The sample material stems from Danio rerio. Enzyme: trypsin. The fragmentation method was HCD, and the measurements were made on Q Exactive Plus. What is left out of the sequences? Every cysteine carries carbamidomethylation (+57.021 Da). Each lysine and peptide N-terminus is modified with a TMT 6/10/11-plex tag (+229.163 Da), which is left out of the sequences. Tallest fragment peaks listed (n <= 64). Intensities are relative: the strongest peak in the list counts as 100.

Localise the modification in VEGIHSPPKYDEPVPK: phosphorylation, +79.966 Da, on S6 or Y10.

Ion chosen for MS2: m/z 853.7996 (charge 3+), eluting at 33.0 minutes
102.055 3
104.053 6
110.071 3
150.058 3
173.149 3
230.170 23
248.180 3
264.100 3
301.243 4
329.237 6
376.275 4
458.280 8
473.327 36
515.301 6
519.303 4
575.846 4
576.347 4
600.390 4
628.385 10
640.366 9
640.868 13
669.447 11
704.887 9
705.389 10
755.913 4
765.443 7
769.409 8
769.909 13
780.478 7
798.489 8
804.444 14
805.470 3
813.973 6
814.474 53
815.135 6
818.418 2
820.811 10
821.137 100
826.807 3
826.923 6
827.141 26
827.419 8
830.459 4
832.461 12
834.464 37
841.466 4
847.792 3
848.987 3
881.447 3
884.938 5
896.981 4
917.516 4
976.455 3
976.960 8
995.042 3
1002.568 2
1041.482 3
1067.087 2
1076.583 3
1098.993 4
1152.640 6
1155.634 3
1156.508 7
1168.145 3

The peptide is VEGIHS(+79.97)PPKYDEPVPK; the site is S6. The ion evidence from y_10^2 at 814.474 and y_7 at 1076.583 matches a modified S6 and not a modification on Y10.

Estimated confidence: very strong
Identified fragments: 821.137: parent-H3PO4^3; 814.474: y_10^2; 834.464: b_6-H3PO4; 473.327: y_2; 230.170: intact tag; 832.461: b_11-H3PO4^2; 669.447: y_4; 628.385: b_4; 798.489: y_5; 458.280: b_2; 780.478: y_5-H2O; 765.443: b_5; 329.237: b_1; 515.301: b_3; 600.390: a_4; 830.459: int. PPKYD; 896.981: b_12-H3PO4^2; 376.275: y_1; 917.516: y_12-H3PO4^2; 301.243: a_1; 110.071: immonium H; 848.987: y_11-H3PO4^2; 995.042: b_14-H3PO4^2; 102.055: immonium E; 881.447: b_11^2; 805.470: y_10-H2O^2; 1076.583: y_7; 847.792: parent-H2O^3; 1067.087: y_15-H3PO4^2; 1002.568: y_14-H3PO4^2